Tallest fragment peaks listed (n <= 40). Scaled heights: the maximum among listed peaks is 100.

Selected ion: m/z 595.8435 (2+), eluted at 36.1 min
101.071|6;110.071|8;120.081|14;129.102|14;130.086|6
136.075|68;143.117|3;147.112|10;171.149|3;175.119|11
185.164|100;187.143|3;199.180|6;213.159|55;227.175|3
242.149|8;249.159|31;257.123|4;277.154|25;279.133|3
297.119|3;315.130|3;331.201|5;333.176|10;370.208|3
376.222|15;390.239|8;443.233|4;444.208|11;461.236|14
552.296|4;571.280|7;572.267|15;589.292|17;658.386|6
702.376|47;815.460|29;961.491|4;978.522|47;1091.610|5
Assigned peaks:
imm. Q: 101.071
y1-H2O: 129.102
y1-NH3: 130.086
imm. Y: 136.075
y1: 147.112
a2: 185.164
int LL-CO: 199.180
b2: 213.159
int LL: 227.175
int LQ: 242.149
int LY-CO: 249.159
int QQ: 257.123
int LY: 277.154
int QGE-H2O: 297.119
int QGE: 315.130
y3: 333.176
int LQQ: 370.208
b3: 376.222
int LYL: 390.239
y4-NH3: 444.208
y4: 461.236
y5-H2O: 571.280
y5-NH3: 572.267
y5: 589.292
y6: 702.376
y7: 815.460
y8-NH3: 961.491
y8: 978.522
y9: 1091.610
Assignment: VLYLLQQGEK [almost certain]
Modified residues: none | Formula: C55H91N13O16 | Calculated mass: 1189.6707 Da | Bonds covered: 8 of 9 | From protein: Clathrin/coatomer adaptor adaptin-like N-terminal domain-containing protein (PCOR1329_LOCUS67751, A0ABN9WIS3) | Position in protein: 101-110 | Observed mass: 1189.672 Da | Order taken from the database: G8-E9

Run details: Sample organism: Prorocentrum donghaiense. Sample details: material: cells (field phytoplankton); setting: coastal sea, dinoflagellate bloom area; extract: tryptic peptides, high-pH reversed-phase fraction. For digestion, trypsin was used. MS/MS on Q Exactive HF, fragmentation by HCD.